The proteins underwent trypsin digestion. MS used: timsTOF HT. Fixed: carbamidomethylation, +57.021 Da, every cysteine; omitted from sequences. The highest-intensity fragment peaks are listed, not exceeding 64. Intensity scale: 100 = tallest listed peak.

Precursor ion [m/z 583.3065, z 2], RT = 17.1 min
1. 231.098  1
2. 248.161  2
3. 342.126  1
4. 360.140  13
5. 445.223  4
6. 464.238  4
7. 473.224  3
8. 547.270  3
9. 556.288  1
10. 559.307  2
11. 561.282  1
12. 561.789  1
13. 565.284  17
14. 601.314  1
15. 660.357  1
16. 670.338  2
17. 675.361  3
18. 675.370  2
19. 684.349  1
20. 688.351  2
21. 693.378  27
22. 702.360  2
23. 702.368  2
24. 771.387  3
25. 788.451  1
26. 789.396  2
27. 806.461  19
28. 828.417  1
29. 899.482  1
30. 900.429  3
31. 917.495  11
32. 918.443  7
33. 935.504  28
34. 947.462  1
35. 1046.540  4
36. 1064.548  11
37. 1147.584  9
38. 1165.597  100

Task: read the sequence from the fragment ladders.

The neutral mass calculated from the precursor m/z 583.3065 and charge 2+ is 1164.598 Da.

y ions in order from the C-terminus, measured from water plus a proton (19.018):
y2 248.161: +229.143 = a gap consistent with K + T
y4 464.238: +216.077 = a gap consistent with D + T, or E + S
y5 565.284: +101.046 = T
y6 693.378: +128.094 = K
y7 806.461: +113.083 = L/I
y8 935.504: +129.043 = E
y9 1064.548: +129.044 = E
Difference between MH+ and the last y ion: 101.06 = T

From the N-terminus, the b series, with one proton (1.007) as its origin:
b2 231.098: +230.091 = a gap consistent with E + T, or M + V
b3 360.140: +129.042 = E
b4 473.224: +113.084 = L/I
b5 601.314: +128.090 = K
b6 702.368: +101.054 = T
b7 789.396: +87.028 = S
b8 918.443: +129.047 = E
Final b -> MH+ less water: 229.15 = a gap consistent with K + T

Putting the steps together: TEELKTSE(229.143 Da). This is not a full sequence. Each L may be isoleucine.

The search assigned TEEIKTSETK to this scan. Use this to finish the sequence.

229.143 = TK (calculated 229.143)
Its calculated mass is 1164.587 Da, and the precursor gives 1164.598.

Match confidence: very high
Peak labels: {"y2": 248.161, "y4": 464.238, "y5": 565.284, "y6": 693.378, "y7": 806.461, "y8": 935.504, "y9": 1064.548, "b2": 231.098, "b3": 360.140, "b4": 473.224, "b5": 601.314, "b6": 702.368, "b7": 789.396, "b8": 918.443, "y5-18": 547.270, "y6-18": 675.370, "y7-18": 788.451, "y8-18": 917.495, "y9-18": 1046.540, "b3-18": 342.126, "b7-18": 771.387, "b8-18": 900.429, "precursor": 1165.597}